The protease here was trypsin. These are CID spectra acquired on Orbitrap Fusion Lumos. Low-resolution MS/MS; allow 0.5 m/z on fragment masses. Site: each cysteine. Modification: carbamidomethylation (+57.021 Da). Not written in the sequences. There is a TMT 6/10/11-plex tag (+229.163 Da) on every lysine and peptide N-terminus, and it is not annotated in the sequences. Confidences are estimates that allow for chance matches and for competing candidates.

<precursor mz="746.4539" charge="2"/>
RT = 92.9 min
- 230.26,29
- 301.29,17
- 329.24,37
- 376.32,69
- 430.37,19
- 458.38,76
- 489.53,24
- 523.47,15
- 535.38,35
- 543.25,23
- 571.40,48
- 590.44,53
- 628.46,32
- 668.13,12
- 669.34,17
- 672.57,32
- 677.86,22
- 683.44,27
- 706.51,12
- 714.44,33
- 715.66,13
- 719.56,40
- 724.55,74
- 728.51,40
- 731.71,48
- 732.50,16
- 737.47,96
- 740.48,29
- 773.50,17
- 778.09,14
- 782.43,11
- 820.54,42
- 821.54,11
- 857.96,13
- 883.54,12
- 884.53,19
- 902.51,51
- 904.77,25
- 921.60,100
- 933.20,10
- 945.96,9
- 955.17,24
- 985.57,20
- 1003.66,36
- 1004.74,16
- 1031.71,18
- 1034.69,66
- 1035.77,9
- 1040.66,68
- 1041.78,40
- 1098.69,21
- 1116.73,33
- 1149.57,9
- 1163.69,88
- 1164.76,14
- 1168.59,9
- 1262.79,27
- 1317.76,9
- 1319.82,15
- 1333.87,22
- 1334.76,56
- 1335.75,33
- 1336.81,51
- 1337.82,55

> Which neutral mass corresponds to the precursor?
1490.893 Da, where the mass equals 2 times (m/z − 1.00728).

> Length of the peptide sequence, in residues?
The peptide has 9 residues.

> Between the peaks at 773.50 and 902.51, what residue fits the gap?
For a gap of 129.01, the match is glutamate (E), with residue mass 129.04.

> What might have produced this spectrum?
#1 VEITTETIK (99%)

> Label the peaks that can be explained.
y1 = 376.32, y2 = 489.53, y3 = 590.44, y4 = 719.56, y5 = 820.54, y6 = 921.60, y7 = 1034.69, y8 = 1163.69, b1 = 329.24, b2 = 458.38, b3 = 571.40, b4 = 672.57, b5 = 773.50, b6 = 902.51, b7 = 1003.66, b8 = 1116.73, b6-H2O = 884.53, b7-H2O = 985.57, b8-H2O = 1098.69, a1 = 301.29, a2 = 430.37, precursor-H2O++ = 737.47, y5 M+1 = 821.54, b7 M+1 = 1004.74, y7 M+1 = 1035.77, y8 M+1 = 1164.76

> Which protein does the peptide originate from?
GPI-anchor transamidase (PIGK, Q92643), residues 310 to 318.